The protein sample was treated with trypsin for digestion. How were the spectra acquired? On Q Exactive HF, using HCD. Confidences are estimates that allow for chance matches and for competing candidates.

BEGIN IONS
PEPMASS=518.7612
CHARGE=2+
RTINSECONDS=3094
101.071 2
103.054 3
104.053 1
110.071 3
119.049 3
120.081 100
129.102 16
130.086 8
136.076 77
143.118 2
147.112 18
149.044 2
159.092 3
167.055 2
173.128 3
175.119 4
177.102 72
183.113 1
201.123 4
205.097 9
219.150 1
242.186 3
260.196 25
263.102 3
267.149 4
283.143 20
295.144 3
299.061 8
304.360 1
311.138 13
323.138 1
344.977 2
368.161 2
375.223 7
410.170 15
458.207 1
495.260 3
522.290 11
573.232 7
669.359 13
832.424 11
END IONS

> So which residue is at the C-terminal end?
Lysine, symbol K.

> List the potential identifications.
GFYFFDIK [secure, 99%]

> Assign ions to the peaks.
147.112 y1+, 260.196 y2+, 375.223 y3+, 522.290 y4+, 669.359 y5+, 832.424 y6+, 205.097 b2+, 368.161 b3+, 129.102 y1-H2O+, 130.086 y1-NH3+, 242.186 y2-H2O+, 177.102 a2+, 263.102 internal FD, 267.149 internal FF-CO, 283.143 internal FY-CO, 295.144 internal FF, 311.138 internal FY, 410.170 internal FFD, 458.207 internal FYF, 573.232 internal YFFD, 120.081 imm. F, 136.076 imm. Y

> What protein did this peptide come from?
Ubiquitin-conjugating enzyme E2 Z (PCOR1329_LOCUS41254, A0ABN9TQ61, Prorocentrum cordatum), residues 115 to 122.